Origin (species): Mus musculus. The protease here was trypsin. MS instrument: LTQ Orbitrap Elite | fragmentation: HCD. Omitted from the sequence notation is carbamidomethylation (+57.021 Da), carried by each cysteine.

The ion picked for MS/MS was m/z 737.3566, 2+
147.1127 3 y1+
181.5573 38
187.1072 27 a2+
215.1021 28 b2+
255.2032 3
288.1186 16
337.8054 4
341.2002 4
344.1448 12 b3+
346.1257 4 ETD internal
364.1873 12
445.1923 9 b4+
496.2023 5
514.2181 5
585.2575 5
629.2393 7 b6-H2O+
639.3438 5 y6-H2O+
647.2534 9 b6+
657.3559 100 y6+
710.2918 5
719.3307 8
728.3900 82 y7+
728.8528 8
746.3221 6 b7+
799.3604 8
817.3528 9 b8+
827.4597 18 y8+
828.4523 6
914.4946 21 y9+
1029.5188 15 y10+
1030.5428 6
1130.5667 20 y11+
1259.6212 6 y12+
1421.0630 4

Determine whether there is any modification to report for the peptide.
No, there is none to report.

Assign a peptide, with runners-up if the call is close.
DVETDSVAPGENLK 0.99

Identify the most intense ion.
The ion at m/z 657.3559 is y6+, corresponding to the last 6 residues (PGENLK), charge 1+.